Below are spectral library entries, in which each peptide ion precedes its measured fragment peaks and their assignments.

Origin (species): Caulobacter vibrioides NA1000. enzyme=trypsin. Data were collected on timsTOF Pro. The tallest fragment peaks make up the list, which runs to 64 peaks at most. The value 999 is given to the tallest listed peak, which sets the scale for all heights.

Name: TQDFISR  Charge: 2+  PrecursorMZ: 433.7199
201.12 12 internal IS
220.13 14
230.11 14 b2
235.11 14 internal DF-CO
245.12 57 y2-NH3
262.15 129 y2
263.09 51
263.10 31 internal DF
263.15 19
267.06 29
275.16 13
284.12 16
311.10 11
328.10 11
328.12 17 b3-NH3
328.13 11
345.14 50 b3
345.15 12
357.22 46 y3-H2O
358.19 14
358.21 31 y3-NH3
365.69 11
373.15 41
375.23 185 y3
383.11 10
385.68 14
386.13 16
389.14 13
394.67 26
395.69 30
414.12 12
415.14 24
417.22 12
424.72 12 prec-H2O 2+
427.07 13
430.14 10
437.22 12
459.22 28
464.21 10
468.22 34
470.24 11
504.29 31 y4-H2O
505.27 23 y4-NH3
522.30 541 y4
530.28 13
562.27 11
576.31 26
597.32 11
611.27 12
619.32 21 y5-H2O
620.30 22 y5-NH3
622.31 10
637.33 999 y5
647.32 30
668.41 11
675.33 28
706.34 10
731.36 12
747.38 113 y6-H2O
748.37 276 y6-NH3
749.39 10
765.39 155 y6
788.36 74
Probability correct: 99%

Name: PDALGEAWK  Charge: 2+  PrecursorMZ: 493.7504
213.09 47 b2
214.09 38
230.13 31
238.12 50
284.12 529 b3
288.17 33
289.17 37
300.16 31 internal DAL
301.15 46
316.16 61 y2-NH3
328.14 65
333.18 32
333.19 420 y2
343.19 36 y6-H2O 2+
351.20 108
357.17 31 internal DALG
368.15 41
369.21 119 a4
371.20 161
373.14 31
397.21 195 b4
404.23 269 y3
416.19 60
439.79 29
439.80 29
441.80 68
442.23 49
444.19 69 internal GEAW
449.29 32
486.22 43
505.34 34
512.25 79
529.27 84
533.25 57
533.27 66 y4
537.26 40
537.28 36
541.23 54
552.29 111
555.27 70 a6
557.26 283
569.85 62
583.27 117 b6
590.27 40
590.29 765 y5
600.31 58
626.32 99 a7
627.28 37
628.31 68
636.30 31 b7-H2O
654.31 215 b7
663.34 41
703.37 412 y6
743.33 72
774.42 754 y7
797.49 79
826.42 35
871.42 89 y8-H2O
872.41 40 y8-NH3
889.44 999 y8
896.57 61
897.58 45
939.52 29
986.49 624 prec
Probability correct: 99%